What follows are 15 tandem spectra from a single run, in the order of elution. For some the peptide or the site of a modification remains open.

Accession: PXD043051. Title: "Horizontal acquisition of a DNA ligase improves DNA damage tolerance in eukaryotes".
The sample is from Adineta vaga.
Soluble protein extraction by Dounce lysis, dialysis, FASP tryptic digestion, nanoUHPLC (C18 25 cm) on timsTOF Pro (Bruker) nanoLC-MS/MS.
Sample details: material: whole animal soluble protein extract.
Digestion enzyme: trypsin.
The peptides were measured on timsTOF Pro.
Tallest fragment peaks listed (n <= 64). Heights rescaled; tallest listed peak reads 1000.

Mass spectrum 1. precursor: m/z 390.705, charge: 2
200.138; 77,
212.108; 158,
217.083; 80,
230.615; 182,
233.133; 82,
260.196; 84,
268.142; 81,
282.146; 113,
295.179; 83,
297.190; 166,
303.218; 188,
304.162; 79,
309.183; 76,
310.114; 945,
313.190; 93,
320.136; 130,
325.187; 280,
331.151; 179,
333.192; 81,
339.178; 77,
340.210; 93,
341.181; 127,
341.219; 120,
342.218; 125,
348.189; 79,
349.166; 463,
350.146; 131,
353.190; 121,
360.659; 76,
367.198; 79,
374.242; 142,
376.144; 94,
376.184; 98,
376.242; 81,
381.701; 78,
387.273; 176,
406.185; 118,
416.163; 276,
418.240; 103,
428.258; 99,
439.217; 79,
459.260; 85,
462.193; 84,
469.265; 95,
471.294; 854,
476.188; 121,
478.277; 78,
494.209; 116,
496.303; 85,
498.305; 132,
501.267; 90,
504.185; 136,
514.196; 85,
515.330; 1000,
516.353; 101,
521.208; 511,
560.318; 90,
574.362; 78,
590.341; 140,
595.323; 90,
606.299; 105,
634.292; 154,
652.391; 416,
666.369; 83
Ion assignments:
| m/z | ion |
|---|---|
| 260.196 | y2 |
| 374.242 | y3 |
| 471.294 | y4 |
| 333.192 | y6++ |
| 310.114 | b3 |
| 521.208 | b5 |
| 634.292 | b6 |
| 504.185 | b5-NH3 |
| 606.299 | a6 |
| 381.701 | precursor-H2O++ |
| 325.187 | int. PNI |
| 406.185 | int. GHPN |
Interpretation: DGHPNIK
Estimated confidence: 0.90

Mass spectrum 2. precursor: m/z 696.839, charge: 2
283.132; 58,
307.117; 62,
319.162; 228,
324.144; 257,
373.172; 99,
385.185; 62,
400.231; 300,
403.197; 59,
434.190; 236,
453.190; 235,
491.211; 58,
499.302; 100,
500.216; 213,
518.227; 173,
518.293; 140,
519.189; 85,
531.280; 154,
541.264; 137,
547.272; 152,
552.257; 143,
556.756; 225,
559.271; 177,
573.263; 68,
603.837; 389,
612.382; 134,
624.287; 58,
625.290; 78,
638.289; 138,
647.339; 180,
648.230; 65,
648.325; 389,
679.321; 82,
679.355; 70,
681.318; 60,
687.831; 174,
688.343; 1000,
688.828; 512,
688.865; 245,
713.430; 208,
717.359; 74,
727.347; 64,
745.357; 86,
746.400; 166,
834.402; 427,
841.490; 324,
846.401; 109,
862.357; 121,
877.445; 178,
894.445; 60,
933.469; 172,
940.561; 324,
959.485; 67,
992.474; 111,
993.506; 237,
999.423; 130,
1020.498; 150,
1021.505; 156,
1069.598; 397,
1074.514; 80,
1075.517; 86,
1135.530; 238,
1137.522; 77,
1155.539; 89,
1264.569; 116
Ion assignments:
| m/z | ion |
|---|---|
| 319.162 | y3 |
| 434.190 | y4 |
| 547.272 | y5 |
| 648.325 | y6 |
| 834.402 | y7 |
| 933.469 | y8 |
| 1020.498 | y9 |
| 1135.530 | y10 |
| 1264.569 | y11 |
| 373.172 | b3 |
| 559.271 | b5 |
| 745.357 | b6 |
| 846.401 | b7 |
| 959.485 | b8 |
| 1074.514 | b9 |
| 541.264 | b5-H2O |
| 727.347 | b6-H2O |
| 531.280 | a5 |
| 717.359 | a6 |
| 687.831 | precursor-H2O++ |
| 1021.505 | y9 isotope |
| 1075.517 | b9 isotope |
Interpretation: KEDSVWTLDDGK
Estimated confidence: 0.99

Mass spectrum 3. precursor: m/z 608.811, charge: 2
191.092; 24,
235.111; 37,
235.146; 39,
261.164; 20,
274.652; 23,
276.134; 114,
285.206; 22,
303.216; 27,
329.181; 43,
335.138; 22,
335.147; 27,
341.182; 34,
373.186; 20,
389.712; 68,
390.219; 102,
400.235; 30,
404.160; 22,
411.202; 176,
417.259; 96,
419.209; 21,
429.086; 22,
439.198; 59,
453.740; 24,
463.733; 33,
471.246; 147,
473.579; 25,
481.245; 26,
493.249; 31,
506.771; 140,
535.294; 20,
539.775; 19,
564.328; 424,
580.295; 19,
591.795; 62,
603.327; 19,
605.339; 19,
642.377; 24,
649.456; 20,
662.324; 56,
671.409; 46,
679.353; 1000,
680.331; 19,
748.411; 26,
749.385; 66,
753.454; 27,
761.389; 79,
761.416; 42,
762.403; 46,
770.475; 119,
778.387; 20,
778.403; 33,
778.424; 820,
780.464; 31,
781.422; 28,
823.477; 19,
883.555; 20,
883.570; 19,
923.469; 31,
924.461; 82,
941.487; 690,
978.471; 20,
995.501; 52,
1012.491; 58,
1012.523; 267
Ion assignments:
| m/z | ion |
|---|---|
| 303.216 | y2 |
| 417.259 | y3 |
| 564.328 | y4 |
| 679.353 | y5 |
| 778.424 | y6 |
| 389.712 | y6++ |
| 941.487 | y7 |
| 471.246 | y7++ |
| 1012.523 | y8 |
| 506.771 | y8++ |
| 580.295 | y9++ |
| 276.134 | b3 |
| 439.198 | b4 |
| 285.206 | y2-H2O |
| 400.235 | y3-NH3 |
| 662.324 | y5-NH3 |
| 761.389 | y6-NH3 |
| 923.469 | y7-H2O |
| 924.461 | y7-NH3 |
| 995.501 | y8-NH3 |
| 411.202 | a4 |
| 235.111 | int. AY |
| 481.245 | int. FAYV |
Interpretation: GFAYVDFNKR
Estimated confidence: 0.99

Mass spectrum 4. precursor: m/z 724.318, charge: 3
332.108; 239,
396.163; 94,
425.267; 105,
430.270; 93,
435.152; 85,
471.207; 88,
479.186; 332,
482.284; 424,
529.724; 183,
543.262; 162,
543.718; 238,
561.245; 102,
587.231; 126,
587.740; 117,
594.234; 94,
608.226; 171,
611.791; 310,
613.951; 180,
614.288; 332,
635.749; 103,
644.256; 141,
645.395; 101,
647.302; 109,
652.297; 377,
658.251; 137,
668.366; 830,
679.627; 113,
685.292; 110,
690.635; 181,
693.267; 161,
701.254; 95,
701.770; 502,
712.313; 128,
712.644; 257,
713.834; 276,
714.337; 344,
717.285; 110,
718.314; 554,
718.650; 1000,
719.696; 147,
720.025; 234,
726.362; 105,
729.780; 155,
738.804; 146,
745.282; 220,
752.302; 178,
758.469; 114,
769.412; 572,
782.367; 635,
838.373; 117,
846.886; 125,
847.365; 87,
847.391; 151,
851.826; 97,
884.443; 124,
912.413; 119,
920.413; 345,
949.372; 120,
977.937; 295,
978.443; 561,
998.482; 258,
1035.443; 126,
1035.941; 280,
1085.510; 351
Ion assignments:
| m/z | ion |
|---|---|
| 425.267 | y3 |
| 482.284 | y4 |
| 668.366 | y5 |
| 769.412 | y6 |
| 884.443 | y7 |
| 998.482 | y8 |
| 1085.510 | y9 |
| 543.262 | y9++ |
| 611.791 | y10++ |
| 713.834 | y12++ |
| 782.367 | y13++ |
| 846.886 | y14++ |
| 920.413 | y15++ |
| 613.951 | y15+++ |
| 977.937 | y16++ |
| 652.297 | y16+++ |
| 1035.443 | y17++ |
| 690.635 | y17+++ |
| 332.108 | b3 |
| 608.226 | b5 |
| 745.282 | b6 |
| 949.372 | b8 |
| 543.718 | b9++ |
| 587.231 | b10++ |
| 644.256 | b11++ |
| 701.770 | b12++ |
| 752.302 | b13++ |
| 838.373 | y14-NH3++ |
| 635.749 | b11-NH3++ |
| 717.285 | a6 |
| 718.314 | precursor-H2O+++ |
| 718.650 | precursor-NH3+++ |
| 614.288 | y15+++ isotope |
| 714.337 | y12++ isotope |
| 847.391 | y14++ isotope |
| 978.443 | y16++ isotope |
| 1035.941 | y17++ isotope |
Interpretation: TDDFEHGFHSNDTWGHIR
Estimated confidence: 0.99

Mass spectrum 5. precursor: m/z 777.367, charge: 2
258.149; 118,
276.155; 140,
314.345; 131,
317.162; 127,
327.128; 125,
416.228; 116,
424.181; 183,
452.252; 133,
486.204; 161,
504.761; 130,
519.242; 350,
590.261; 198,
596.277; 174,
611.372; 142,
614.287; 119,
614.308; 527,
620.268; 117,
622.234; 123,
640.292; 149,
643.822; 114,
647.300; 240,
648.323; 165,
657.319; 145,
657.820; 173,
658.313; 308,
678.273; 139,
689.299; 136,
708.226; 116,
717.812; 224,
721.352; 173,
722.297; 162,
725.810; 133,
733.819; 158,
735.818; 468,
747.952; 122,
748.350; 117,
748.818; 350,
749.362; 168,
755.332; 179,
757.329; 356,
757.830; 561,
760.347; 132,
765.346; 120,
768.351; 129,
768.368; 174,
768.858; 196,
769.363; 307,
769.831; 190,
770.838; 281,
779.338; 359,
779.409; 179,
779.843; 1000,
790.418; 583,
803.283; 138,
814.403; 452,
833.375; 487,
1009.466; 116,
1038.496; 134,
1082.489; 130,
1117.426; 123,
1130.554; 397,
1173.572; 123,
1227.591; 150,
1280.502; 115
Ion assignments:
| m/z | ion |
|---|---|
| 276.155 | y2 |
| 519.242 | y4 |
| 647.300 | y5 |
| 833.375 | y6 |
| 1130.554 | y9 |
| 1227.591 | y10 |
| 614.308 | y10++ |
| 327.128 | b4 |
| 424.181 | b5 |
| 721.352 | b8 |
| 258.149 | y2-H2O |
| 590.261 | b7-H2O |
| 768.368 | precursor-H2O++ |
| 768.858 | precursor-NH3++ |
| 769.363 | precursor-NH3++ isotope |
Interpretation: GPDGPPSLWQNEEK
Estimated confidence: 0.90

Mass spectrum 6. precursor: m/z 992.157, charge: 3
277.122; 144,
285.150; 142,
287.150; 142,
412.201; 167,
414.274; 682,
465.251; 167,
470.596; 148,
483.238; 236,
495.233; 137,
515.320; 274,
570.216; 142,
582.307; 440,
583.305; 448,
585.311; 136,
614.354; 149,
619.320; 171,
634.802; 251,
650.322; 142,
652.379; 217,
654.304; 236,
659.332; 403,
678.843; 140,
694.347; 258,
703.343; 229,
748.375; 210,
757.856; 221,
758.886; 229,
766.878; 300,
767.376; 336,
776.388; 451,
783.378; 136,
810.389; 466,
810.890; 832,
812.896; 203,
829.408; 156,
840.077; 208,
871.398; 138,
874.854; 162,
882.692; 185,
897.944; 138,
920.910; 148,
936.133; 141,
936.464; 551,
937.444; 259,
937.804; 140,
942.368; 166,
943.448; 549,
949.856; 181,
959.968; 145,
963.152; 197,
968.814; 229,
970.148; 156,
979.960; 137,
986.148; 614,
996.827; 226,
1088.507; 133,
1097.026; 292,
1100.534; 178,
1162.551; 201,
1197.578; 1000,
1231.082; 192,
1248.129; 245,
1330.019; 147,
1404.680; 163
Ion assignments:
| m/z | ion |
|---|---|
| 414.274 | y4 |
| 515.320 | y5 |
| 652.379 | y6 |
| 829.408 | y15++ |
| 897.944 | y16++ |
| 936.133 | y26+++ |
| 412.201 | b4 |
| 483.238 | b5 |
| 582.307 | b6 |
| 776.388 | b8 |
| 659.332 | b13++ |
| 1404.680 | b14 |
| 766.878 | b15++ |
| 810.389 | b16++ |
| 650.322 | b13-H2O++ |
| 986.148 | precursor-H2O+++ |
| 767.376 | b15++ isotope |
| 810.890 | b16++ isotope |
Interpretation: APWGAVGHGALYHSQSPEAQFMHTPGIK
Estimated confidence: 0.60
Not ruled out: APWGAVGHGALYHSQSPEAQFMHTPGLK, probability 0.30

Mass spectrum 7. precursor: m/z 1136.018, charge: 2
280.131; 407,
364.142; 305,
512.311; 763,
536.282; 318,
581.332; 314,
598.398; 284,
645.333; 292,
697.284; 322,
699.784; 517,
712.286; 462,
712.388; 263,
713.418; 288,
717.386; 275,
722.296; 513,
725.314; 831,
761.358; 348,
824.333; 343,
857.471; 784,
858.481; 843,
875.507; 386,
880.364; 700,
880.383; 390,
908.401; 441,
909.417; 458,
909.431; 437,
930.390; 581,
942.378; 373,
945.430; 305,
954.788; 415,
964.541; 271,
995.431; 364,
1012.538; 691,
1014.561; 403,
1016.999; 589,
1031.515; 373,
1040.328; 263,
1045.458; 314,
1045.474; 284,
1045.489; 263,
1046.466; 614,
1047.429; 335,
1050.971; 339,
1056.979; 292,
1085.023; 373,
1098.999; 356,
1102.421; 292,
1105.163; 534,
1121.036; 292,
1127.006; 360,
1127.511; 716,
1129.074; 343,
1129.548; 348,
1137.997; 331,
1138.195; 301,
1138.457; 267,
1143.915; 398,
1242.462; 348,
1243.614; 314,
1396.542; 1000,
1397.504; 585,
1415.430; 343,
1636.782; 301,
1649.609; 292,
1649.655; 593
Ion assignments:
| m/z | ion |
|---|---|
| 725.314 | y5 |
| 1396.542 | y11 |
| 880.364 | y14++ |
| 1050.971 | y17++ |
| 512.311 | b5 |
| 1012.538 | b9 |
| 1242.462 | y10-NH3 |
| 857.471 | b8-H2O |
| 1127.006 | precursor-H2O++ |
| 1127.511 | precursor-NH3++ |
| 858.481 | b8-H2O isotope |
Interpretation: VAIEVLSYHASC[Carbamidomethyl]TDEEYER
Estimated confidence: 0.45
Not ruled out: VALEVLSYHASC[Carbamidomethyl]TDEEYER, probability 0.45

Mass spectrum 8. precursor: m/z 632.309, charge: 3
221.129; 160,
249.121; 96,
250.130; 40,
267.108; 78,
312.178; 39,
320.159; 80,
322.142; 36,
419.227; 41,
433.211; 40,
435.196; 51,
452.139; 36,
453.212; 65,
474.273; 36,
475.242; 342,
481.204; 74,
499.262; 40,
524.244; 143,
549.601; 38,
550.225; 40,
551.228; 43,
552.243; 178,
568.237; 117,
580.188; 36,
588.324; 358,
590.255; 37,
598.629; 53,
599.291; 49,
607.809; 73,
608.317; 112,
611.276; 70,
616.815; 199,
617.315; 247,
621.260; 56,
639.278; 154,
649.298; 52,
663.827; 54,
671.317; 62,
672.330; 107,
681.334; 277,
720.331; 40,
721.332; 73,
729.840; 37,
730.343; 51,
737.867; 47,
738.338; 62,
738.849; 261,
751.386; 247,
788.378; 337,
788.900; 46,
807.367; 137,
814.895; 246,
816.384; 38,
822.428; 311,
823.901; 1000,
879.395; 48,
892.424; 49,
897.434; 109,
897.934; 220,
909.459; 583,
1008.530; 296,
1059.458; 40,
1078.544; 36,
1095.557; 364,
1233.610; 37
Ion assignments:
| m/z | ion |
|---|---|
| 312.178 | y2 |
| 475.242 | y3 |
| 588.324 | y4 |
| 751.386 | y5 |
| 822.428 | y6 |
| 909.459 | y7 |
| 1008.530 | y8 |
| 1095.557 | y9 |
| 616.815 | y10++ |
| 681.334 | y11++ |
| 738.849 | y12++ |
| 788.378 | y13++ |
| 823.901 | y14++ |
| 549.601 | y14+++ |
| 897.434 | y15++ |
| 598.629 | y15+++ |
| 249.121 | b2 |
| 320.159 | b3 |
| 419.227 | b4 |
| 892.424 | y7-NH3 |
| 1078.544 | y9-NH3 |
| 607.809 | y10-H2O++ |
| 672.330 | y11-H2O++ |
| 729.840 | y12-H2O++ |
| 730.343 | y12-NH3++ |
| 814.895 | y14-H2O++ |
| 435.196 | b8-H2O++ |
| 221.129 | a2 |
| 267.108 | int. EH |
| 322.142 | int. SAY |
| 433.211 | int. FAVD |
| 453.212 | int. EHSV |
| 481.204 | int. VDEH |
| 617.315 | y10++ isotope |
| 897.934 | y15++ isotope |
Interpretation: TFAVDEHSVSAYLYHR
Estimated confidence: 0.99

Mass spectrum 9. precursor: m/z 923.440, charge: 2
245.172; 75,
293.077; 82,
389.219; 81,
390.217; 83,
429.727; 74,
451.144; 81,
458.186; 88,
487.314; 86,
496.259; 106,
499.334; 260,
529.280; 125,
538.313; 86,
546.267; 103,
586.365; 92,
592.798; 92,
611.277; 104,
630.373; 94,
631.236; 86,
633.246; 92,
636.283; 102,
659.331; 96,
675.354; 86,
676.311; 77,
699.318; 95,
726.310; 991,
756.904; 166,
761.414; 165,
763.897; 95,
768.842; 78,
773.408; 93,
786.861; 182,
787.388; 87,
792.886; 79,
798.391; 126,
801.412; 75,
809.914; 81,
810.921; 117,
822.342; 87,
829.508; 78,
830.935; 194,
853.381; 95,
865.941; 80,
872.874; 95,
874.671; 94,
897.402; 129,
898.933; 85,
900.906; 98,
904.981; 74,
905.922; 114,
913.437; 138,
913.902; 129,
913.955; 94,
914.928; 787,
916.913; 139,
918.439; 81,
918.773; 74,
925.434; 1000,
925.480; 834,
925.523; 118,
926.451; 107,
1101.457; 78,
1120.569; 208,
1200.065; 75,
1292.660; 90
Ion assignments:
| m/z | ion |
|---|---|
| 499.334 | y4 |
| 630.373 | y5 |
| 761.414 | y6 |
| 1120.569 | y9 |
| 496.259 | b4 |
| 611.277 | b5 |
| 726.310 | b6 |
| 429.727 | y7-H2O++ |
| 914.928 | precursor-NH3++ |
| 451.144 | int. GYDD |
Interpretation: FKGYDDPFDMMPVKR
Estimated confidence: 0.90

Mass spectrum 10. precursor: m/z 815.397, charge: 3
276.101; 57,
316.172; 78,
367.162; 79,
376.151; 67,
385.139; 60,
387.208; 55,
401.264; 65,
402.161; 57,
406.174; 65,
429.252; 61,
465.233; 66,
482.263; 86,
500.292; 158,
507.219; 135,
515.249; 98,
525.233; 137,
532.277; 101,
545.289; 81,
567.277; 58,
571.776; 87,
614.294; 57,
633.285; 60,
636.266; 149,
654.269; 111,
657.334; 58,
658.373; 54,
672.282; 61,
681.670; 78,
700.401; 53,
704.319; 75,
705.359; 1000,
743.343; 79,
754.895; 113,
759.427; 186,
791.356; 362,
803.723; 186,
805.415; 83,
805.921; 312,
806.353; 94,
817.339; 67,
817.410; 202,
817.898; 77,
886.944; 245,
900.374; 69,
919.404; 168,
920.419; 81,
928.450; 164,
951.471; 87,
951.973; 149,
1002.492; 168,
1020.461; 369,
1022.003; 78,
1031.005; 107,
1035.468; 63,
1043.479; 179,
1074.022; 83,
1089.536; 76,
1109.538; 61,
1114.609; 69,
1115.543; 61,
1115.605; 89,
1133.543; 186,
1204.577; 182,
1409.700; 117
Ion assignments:
| m/z | ion |
|---|---|
| 614.294 | y4 |
| 743.343 | y5 |
| 928.450 | y7 |
| 1043.479 | y8 |
| 571.776 | y9++ |
| 1409.700 | y12 |
| 705.359 | y12++ |
| 754.895 | y13++ |
| 805.415 | y14++ |
| 886.944 | y15++ |
| 951.471 | y16++ |
| 1074.022 | y19++ |
| 1109.538 | y20++ |
| 672.282 | b7 |
| 1035.468 | b10 |
| 1022.003 | y18-NH3++ |
| 367.162 | b4-H2O |
| 525.233 | b6-H2O |
| 654.269 | b7-H2O |
| 817.339 | b8-H2O |
| 482.263 | int. PGLVD |
| 951.973 | y16++ isotope |
Interpretation: EPASGTEYTVPGLVDGKEYEFR
Estimated confidence: 0.99

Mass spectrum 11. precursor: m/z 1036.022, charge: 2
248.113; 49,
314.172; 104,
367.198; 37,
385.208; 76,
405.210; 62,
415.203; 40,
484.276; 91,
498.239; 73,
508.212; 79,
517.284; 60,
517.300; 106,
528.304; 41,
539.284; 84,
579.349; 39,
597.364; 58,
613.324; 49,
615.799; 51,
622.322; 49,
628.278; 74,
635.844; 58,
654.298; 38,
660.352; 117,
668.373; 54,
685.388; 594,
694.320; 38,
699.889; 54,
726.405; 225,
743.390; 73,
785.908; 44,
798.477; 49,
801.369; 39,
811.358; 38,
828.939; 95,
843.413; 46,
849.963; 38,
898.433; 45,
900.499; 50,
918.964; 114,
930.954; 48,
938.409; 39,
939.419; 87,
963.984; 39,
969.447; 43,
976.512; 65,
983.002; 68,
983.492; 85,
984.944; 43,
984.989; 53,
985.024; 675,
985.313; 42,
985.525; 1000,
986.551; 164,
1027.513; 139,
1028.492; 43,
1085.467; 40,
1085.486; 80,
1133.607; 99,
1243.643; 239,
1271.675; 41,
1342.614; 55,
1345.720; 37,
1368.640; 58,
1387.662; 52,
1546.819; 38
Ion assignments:
| m/z | ion |
|---|---|
| 517.300 | y4 |
| 685.388 | y6 |
| 798.477 | y7 |
| 986.551 | y9 |
| 1133.607 | y10 |
| 635.844 | y11++ |
| 918.964 | y15++ |
| 801.369 | b6 |
| 938.409 | b7 |
| 1085.486 | b8 |
| 898.433 | b15++ |
| 668.373 | y6-NH3 |
| 828.939 | y14-NH3++ |
| 983.492 | y16-H2O++ |
| 508.212 | b4-H2O |
| 628.278 | b10-H2O++ |
| 1368.640 | b11-H2O |
| 1027.513 | precursor-NH3++ |
| 539.284 | int. PALQE |
Interpretation: SFYQFQHFSTIPALQEK
Estimated confidence: 0.99

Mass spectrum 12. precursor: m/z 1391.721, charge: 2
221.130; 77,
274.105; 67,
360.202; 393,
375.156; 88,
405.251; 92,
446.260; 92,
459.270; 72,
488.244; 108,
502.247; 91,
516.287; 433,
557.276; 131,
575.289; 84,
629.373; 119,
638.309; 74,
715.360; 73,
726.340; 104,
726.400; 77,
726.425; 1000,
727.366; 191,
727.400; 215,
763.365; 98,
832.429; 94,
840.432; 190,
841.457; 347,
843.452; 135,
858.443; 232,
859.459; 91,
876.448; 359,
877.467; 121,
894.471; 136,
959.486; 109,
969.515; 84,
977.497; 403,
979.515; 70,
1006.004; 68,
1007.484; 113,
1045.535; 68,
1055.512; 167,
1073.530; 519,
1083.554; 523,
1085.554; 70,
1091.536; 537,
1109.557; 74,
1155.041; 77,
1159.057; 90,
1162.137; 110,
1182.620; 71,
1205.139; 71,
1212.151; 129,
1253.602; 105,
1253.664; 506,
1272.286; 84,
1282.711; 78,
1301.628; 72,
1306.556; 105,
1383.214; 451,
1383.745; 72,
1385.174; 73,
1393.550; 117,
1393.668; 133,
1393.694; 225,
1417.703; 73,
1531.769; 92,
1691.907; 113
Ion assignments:
| m/z | ion |
|---|---|
| 360.202 | y3 |
| 459.270 | y4 |
| 516.287 | y5 |
| 629.373 | y6 |
| 726.425 | y7 |
| 841.457 | y8 |
| 969.515 | y9 |
| 1083.554 | y10 |
| 1182.620 | y11 |
| 1253.664 | y12 |
| 1691.907 | y16 |
| 1282.711 | y25++ |
| 575.289 | b6 |
| 763.365 | b8 |
| 876.448 | b9 |
| 977.497 | b10 |
| 1091.536 | b11 |
| 894.471 | y17-H2O++ |
| 557.276 | b6-H2O |
| 858.443 | b9-H2O |
| 959.486 | b10-H2O |
| 1073.530 | b11-H2O |
| 1383.214 | precursor-NH3++ |
Interpretation: MSAATLSTLTNPEVIAVNQDPLGVQGR
Estimated confidence: 0.99

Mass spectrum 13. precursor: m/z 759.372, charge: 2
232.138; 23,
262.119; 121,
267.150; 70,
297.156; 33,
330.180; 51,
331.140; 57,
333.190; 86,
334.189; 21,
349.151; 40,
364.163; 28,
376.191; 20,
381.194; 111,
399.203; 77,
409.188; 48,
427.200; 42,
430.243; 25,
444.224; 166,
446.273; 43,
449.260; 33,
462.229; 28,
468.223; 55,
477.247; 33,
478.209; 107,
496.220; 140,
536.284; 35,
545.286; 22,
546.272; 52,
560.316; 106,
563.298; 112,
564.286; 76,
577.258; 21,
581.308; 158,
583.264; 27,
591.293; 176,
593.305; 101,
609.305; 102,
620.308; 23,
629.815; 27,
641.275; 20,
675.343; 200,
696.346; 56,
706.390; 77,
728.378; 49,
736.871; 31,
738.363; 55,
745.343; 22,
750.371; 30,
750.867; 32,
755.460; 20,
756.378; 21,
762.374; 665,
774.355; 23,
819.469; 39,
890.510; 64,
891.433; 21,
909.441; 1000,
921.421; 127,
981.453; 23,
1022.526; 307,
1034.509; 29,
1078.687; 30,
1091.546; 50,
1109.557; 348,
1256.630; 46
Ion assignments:
| m/z | ion |
|---|---|
| 232.138 | y2 |
| 333.190 | y3 |
| 446.273 | y4 |
| 560.316 | y5 |
| 675.343 | y6 |
| 762.374 | y7 |
| 909.441 | y8 |
| 1022.526 | y9 |
| 1109.557 | y10 |
| 1256.630 | y11 |
| 262.119 | b3 |
| 409.188 | b4 |
| 496.220 | b5 |
| 609.305 | b6 |
| 756.378 | b7 |
| 745.343 | y7-NH3 |
| 891.433 | y8-H2O |
| 1091.546 | y10-H2O |
| 546.272 | y10-H2O++ |
| 620.308 | y11-NH3++ |
| 478.209 | b5-H2O |
| 591.293 | b6-H2O |
| 738.363 | b7-H2O |
| 381.194 | a4 |
| 468.223 | a5 |
| 581.308 | a6 |
| 728.378 | a7 |
| 750.371 | precursor-H2O++ |
| 750.867 | precursor-NH3++ |
Interpretation: GGFFSIFSDNITGR
Estimated confidence: 0.65
Not ruled out: GGFFSLFSDNITGR, probability 0.30

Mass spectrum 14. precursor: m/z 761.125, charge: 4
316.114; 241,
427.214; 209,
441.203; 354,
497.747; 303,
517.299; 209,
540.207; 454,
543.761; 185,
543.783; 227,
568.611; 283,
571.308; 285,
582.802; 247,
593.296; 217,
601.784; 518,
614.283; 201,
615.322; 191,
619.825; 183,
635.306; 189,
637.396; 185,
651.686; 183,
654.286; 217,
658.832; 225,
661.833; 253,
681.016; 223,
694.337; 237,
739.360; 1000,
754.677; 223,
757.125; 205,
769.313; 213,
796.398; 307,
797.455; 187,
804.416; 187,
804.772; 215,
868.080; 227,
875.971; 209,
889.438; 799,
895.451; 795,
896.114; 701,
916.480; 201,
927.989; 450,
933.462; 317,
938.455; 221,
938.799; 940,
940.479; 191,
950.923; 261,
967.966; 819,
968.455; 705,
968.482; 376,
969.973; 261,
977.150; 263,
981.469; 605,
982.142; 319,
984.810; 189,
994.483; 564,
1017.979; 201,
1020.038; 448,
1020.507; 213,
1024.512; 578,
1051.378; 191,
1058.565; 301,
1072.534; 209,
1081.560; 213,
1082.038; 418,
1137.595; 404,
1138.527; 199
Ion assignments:
| m/z | ion |
|---|---|
| 543.761 | y8++ |
| 739.360 | y11++ |
| 967.966 | y16++ |
| 1024.512 | y17++ |
| 1137.595 | y19++ |
| 804.416 | y20+++ |
| 895.451 | y23+++ |
| 938.455 | y24+++ |
| 981.469 | y25+++ |
| 441.203 | b8++ |
| 994.483 | b9 |
| 497.747 | b9++ |
| 582.802 | b11++ |
| 661.833 | b13++ |
| 1072.534 | y18-NH3++ |
Interpretation: VEESGEHIILGTGELYLDC[Carbamidomethyl]VMHDLRR
Estimated confidence: 0.90

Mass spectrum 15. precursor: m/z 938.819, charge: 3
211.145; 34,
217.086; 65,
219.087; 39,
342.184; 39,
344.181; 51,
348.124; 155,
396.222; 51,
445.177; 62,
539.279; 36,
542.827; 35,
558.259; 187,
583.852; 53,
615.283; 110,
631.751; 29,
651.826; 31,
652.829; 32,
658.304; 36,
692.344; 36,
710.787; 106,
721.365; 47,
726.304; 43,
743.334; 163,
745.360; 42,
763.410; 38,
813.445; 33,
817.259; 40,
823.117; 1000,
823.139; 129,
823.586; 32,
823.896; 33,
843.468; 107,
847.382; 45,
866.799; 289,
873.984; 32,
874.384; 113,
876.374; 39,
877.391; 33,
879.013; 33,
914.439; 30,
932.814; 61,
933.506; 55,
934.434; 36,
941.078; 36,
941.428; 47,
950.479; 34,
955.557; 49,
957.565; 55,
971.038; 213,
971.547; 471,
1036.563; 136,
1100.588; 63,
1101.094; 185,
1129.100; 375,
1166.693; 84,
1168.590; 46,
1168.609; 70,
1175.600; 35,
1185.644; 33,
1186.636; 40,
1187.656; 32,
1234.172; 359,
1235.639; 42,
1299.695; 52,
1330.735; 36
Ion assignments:
| m/z | ion |
|---|---|
| 1036.563 | y19++ |
| 1100.588 | y20++ |
| 1129.100 | y21++ |
| 1185.644 | y22++ |
| 1234.172 | y23++ |
| 823.117 | y23+++ |
| 1299.695 | y24++ |
| 866.799 | y24+++ |
| 217.086 | b2 |
| 348.124 | b3 |
| 445.177 | b4 |
| 558.259 | b5 |
| 615.283 | b6 |
| 743.334 | b7 |
| 726.304 | b7-NH3 |
| 932.814 | precursor-H2O+++ |
Interpretation: SEMPLGQM[Oxidation]PVLDVDGVKLPQSM[Oxidation]AIAR
Estimated confidence: 0.20
Not ruled out: SEMPLGQMP[Oxidation]VLDVDGVKLPQSM[Oxidation]AIAR, probability 0.20; SEMPLGQMPVLDVDGVKLP[Oxidation]QSM[Oxidation]AIAR, probability 0.20